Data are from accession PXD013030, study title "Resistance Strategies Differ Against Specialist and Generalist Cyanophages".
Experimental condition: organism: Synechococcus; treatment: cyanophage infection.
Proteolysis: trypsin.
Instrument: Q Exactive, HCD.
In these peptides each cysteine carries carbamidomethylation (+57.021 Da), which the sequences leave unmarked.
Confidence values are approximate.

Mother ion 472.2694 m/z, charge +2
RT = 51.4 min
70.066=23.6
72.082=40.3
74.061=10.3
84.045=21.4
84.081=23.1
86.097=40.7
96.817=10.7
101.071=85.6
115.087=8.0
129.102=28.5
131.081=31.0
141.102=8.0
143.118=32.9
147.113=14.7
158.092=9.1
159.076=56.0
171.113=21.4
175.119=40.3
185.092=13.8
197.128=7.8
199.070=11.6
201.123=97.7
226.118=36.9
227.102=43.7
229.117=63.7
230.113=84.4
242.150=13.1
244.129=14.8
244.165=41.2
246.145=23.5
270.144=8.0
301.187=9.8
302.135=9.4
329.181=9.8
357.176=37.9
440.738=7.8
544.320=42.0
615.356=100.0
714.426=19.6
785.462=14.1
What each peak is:
175.119 → y1
544.320 → y5
615.356 → y6
714.426 → y7
785.462 → y8
159.076 → b2
230.113 → b3
329.181 → b4
158.092 → y1-NH3
131.081 → a2
301.187 → a4
242.150 → int(AAV)
72.082 → imm(V)
84.045 → imm(Q-NH3)
101.071 → imm(Q)
Shortlist:
1. SAAVAAAQVR - very high, 99%
Modified residues: none
Theoretical neutral mass: 942.5247 Da
Precursor mass error: -0.5 ppm
Bonds covered: 5 of 9
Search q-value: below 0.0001
Stretches of unproven order: S1-A2, A6-V9